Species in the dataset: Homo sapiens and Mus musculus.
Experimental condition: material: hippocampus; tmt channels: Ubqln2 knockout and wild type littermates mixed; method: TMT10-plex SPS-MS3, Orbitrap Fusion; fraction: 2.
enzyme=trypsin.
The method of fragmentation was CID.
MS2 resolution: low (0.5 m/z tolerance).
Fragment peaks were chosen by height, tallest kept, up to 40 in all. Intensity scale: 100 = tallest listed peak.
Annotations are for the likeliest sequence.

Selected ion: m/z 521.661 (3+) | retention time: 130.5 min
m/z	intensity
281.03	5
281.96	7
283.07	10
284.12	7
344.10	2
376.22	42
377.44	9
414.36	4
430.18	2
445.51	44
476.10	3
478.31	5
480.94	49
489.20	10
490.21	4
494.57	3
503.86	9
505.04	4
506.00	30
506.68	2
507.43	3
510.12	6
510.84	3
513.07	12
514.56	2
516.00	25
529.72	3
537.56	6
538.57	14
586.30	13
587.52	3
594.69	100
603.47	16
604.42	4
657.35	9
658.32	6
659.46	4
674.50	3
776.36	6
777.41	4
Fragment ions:
376.22 y1
489.20 y2
603.47 y3
674.50 y4
478.31 b2
776.36 b5
445.51 b6^2
480.94 b7^2
594.69 b9^2
586.30 y3-NH3
657.35 y4-NH3
516.00 p-H2O^3
490.21 y2 M+1
604.42 y3 M+1
ID: [TMT6plex]-FTLQGLANLK[TMT6plex], probability 99%
Calculated mass: 1561.9598 Da
Explained intensity: 67%
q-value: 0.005
Protein match: Guanine nucleotide exchange factor DBS (Mcf2l, E9PXE2)
Organism: Mus musculus
Order taken from the database: F1-T2, L3-G5